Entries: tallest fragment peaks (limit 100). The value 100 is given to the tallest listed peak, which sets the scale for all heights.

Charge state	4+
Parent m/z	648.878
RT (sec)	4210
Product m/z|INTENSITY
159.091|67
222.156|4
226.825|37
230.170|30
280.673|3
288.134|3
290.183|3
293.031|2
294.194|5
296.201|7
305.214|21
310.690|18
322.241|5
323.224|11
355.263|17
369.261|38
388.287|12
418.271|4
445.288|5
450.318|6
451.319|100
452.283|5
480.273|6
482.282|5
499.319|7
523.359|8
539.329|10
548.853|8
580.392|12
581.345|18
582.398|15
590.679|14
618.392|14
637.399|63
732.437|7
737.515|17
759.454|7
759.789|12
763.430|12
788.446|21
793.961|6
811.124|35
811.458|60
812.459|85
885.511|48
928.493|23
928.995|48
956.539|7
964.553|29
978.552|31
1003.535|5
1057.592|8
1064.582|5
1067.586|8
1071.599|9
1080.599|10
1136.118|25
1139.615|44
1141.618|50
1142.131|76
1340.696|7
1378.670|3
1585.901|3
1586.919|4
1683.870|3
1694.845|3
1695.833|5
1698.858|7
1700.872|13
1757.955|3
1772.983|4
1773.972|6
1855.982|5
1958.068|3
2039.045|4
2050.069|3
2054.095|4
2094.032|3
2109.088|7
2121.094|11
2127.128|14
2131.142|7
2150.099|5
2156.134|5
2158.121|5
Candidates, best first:
#1 [+304.2071]-K[+304.2071]PYVRPMTSTWWK[+304.2071]	0.98
Modifications: a TMTpro tag on the N-terminus, a TMTpro tag on K1 and a TMTpro tag on K13
Formula: C104[13C]21H193N23[15N]6O27S
Monoisotopic mass: 2591.4868 Da
Precursor neutral mass: 2591.483 Da
Order not fixed by the main ion series: P2-Y3, P6-T10
Assigned peaks:
m/z 159.09: imm W
m/z 305.21: intact tag
m/z 310.69: y2-NH3²⁺
m/z 369.26: b1²⁺
m/z 418.27: b5³⁺
m/z 451.32: y1
m/z 499.32: b3²⁺
m/z 548.85: b4²⁺
m/z 590.68: b10³⁺
m/z 618.39: b5-NH3²⁺
m/z 637.40: y2
m/z 732.44: b7-NH3²⁺
m/z 737.52: b1
m/z 885.51: b10²⁺
m/z 928.49: y12²⁺
m/z 929.00: y12²⁺ isotope
m/z 978.55: b11²⁺
m/z 1071.60: b12²⁺
m/z 1340.70: y8
m/z 1855.98: y12

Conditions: The protease used was trypsin. Source instrument: Orbitrap Fusion Lumos.